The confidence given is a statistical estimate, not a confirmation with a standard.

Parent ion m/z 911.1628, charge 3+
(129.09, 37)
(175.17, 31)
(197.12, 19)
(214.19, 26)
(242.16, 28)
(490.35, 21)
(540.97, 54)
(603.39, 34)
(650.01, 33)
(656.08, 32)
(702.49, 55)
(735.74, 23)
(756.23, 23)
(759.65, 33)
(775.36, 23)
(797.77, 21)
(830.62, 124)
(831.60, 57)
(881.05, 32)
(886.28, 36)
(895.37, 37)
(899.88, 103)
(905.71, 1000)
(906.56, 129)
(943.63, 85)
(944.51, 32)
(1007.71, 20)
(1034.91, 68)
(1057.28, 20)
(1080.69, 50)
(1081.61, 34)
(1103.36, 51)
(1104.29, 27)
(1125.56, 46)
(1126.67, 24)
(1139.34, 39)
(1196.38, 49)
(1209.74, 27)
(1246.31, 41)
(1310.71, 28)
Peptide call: QLVDAHKENSVSITEHLQVITTLR
Posterior probability: 0.99
Also possible: none in contention
Chemical formula: C118H199N35O39; Monoisotopic mass: 2730.4664 Da; Share of listed intensity explained: 33%; Bonds covered: 13 of 23; Precursor neutral mass: 2730.467 Da; Order not shown by the fragments: Q1-L2, D4-A5, H6-V11, S12-I13, T21-L23
What each peak is:
(129.09, 37) "none"
(175.17, 31) "y1"
(197.12, 19) "none"
(214.19, 26) "a2"
(242.16, 28) "b2"
(490.35, 21) "y4"
(540.97, 54) "y9 2+"
(603.39, 34) "y5"
(650.01, 33) "none"
(656.08, 32) "y11 2+"
(702.49, 55) "y6"
(735.74, 23) "none"
(756.23, 23) "y13 2+"
(759.65, 33) "none"
(775.36, 23) "b7-NH3"
(797.77, 21) "none"
(830.62, 124) "y7"
(831.60, 57) "y7 M+1"
(881.05, 32) "none"
(886.28, 36) "none"
(895.37, 37) "none"
(899.88, 103) "none"
(905.71, 1000) "none"
(906.56, 129) "none"
(943.63, 85) "y8"
(944.51, 32) "y8 M+1"
(1007.71, 20) "none"
(1034.91, 68) "none"
(1057.28, 20) "none"
(1080.69, 50) "y9"
(1081.61, 34) "y9 M+1"
(1103.36, 51) "y19 2+"
(1104.29, 27) "none"
(1125.56, 46) "none"
(1126.67, 24) "none"
(1139.34, 39) "none"
(1196.38, 49) "y21 2+"
(1209.74, 27) "y10"
(1246.31, 41) "none"
(1310.71, 28) "y11"

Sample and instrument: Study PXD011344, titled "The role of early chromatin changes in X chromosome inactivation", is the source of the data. The specimen is from Mus musculus. Recorded for this sample: strain: TX1072 female embryonic stem cell line or derived clone; material: embryonic stem cell nuclear extract; extract: anti-FLAG immunoprecipitation, on-bead digest. The digestion used trypsin. For these measurements the instrument was Orbitrap Fusion and fragmentation was done by HCD. The fragment scans are low resolution (about ±0.5 m/z).